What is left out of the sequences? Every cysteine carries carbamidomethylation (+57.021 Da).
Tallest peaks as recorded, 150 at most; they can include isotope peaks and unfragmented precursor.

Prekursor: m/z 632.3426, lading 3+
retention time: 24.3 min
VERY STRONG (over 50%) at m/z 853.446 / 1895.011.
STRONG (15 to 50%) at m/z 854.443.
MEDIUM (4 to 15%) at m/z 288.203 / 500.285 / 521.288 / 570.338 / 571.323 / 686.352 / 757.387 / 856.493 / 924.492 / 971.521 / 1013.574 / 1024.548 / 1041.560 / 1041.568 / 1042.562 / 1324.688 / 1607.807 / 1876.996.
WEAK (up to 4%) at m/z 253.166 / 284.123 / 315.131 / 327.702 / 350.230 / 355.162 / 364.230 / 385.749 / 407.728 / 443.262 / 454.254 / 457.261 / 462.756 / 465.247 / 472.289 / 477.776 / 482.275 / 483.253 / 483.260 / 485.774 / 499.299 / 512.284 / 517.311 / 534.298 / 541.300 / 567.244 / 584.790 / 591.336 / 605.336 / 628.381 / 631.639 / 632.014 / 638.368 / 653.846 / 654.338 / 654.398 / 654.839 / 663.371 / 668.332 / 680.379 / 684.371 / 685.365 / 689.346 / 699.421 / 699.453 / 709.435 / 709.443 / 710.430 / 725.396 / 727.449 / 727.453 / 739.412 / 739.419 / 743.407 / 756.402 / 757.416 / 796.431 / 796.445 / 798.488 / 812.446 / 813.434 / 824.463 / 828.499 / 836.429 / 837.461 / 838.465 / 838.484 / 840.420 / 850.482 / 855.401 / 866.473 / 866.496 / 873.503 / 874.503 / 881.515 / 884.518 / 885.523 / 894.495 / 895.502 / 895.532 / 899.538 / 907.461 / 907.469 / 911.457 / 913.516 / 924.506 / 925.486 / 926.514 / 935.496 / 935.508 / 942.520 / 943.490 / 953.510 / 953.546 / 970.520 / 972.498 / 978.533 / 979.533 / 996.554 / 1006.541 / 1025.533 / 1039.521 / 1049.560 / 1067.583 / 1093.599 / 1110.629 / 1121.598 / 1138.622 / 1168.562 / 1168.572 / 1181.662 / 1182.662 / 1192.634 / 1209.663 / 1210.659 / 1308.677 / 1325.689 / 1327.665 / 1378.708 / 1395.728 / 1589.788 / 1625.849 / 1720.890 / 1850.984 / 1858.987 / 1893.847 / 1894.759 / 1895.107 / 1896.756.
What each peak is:
- 853.446: y8
- 854.443: y8+i
- 1042.562: b9+i
- 924.492: y9
- 1041.568: b9
- 1013.574: a9
- 1607.807: y15-NH3
- 1024.548: b9-NH3
- 500.285: b4
- 856.493: b7
- 1324.688: b12
- 521.288: b9^2
- 570.338: y5
- 288.203: y2
- 685.365: y6
- 953.510: b8-NH3
- 756.402: y7
- 632.014: parent^3
- 1325.689: b12+i
- 628.381: b5
- 727.449: b6
- 499.299: y4
- 1395.728: b13
- 1209.663: b11
- 1138.622: b10
- 699.453: a6
- 709.443: b6-H2O
- 1210.659: b11+i
- 828.499: a7
- 1110.629: a10
- 355.162: internal APAD
- 605.336: b11^2
- 284.123: internal PAD
- 485.774: b8^2
- 907.469: y9-NH3
- 836.429: y8-NH3
- 512.284: b9-H2O^2
- 838.484: b7-H2O
- 1589.788: b15-NH3
- 1121.598: b10-NH3
- 472.289: a4
- 1378.708: b13-NH3
- 1181.662: a11
- 654.338: b12-NH3^2
- 1192.634: b11-NH3
- 364.230: b6^2
- 1182.662: a11+i
- 253.166: b2-NH3
- 482.275: b4-H2O
- 483.260: b4-NH3
- 653.846: b12-H2O^2
- 315.131: internal ENA
- 654.839: b12-NH3^2+i
- 668.332: y6-NH3
Hits: {"IRTEKVENAPADAPNIR via the M+1 peak": "probable"}
Chemical formula: C80H136N26O27; Share of listed intensity explained: 53%; Protein match: DUF4377 domain-containing protein (D1632_13640, A0A3M7LC77); Organism: Chryseobacterium nematophagum; Precursor neutral mass: 1894.006 Da (M+1 peak)

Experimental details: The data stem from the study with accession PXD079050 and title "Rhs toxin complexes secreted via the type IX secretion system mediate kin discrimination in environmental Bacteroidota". organism=Chryseobacterium nematophagum. Recorded for this sample: material: culture supernatant (secreted proteins); genotype: wild type; time: overnight culture; extract: TCA precipitation. Protease for the digest: trypsin. Instrument used: timsTOF HT.